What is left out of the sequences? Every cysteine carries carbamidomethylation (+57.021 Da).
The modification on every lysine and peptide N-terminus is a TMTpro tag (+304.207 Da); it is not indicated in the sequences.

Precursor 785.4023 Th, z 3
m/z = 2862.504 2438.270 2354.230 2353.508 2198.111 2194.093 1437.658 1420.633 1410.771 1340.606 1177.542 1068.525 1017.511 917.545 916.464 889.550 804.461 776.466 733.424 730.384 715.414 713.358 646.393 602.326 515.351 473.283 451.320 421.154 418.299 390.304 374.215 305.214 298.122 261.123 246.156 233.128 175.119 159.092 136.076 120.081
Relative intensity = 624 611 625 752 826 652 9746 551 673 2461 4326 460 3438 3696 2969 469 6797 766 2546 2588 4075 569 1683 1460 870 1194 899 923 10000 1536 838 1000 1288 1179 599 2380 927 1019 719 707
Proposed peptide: IPMSALPYCTWQEVQAR
Reliability: 0.99
Formula: C99[13C]7H165N25[15N]2O29S2
Precursor error: -1.4 ppm
Bond coverage: 16 of 16
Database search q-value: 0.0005
Assigned peaks:
ion	m/z
b1+	418.299
y11+	1437.658
b5+	804.461
y9+	1177.542
b4-H2O+	715.414
b6+	917.545
y8+	1017.511
y7+	916.464
y6+	730.384
b4+	733.424
y10+	1340.606
int(PY-CO)	233.128
b3+	646.393
a1+	390.304
y5+	602.326
y4+	473.283
int(PY)	261.123
imm W	159.092
intact tag	305.214
y1+	175.119
int(PYC)	421.154
b2+	515.351
y3+	374.215
a5+	776.466
imm Y	136.076
y2+	246.156
y6-NH3+	713.358
y11-NH3+	1420.633
a6+	889.550

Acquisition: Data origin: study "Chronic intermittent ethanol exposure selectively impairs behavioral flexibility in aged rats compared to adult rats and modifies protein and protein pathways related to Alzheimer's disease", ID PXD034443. The biological source of the sample is Rattus norvegicus. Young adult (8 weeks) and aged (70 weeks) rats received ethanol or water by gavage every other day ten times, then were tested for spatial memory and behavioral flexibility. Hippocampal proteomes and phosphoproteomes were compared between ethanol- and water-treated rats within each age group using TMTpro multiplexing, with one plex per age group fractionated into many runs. The digesting enzyme was trypsin. The mass spectrometer was Q Exactive HF.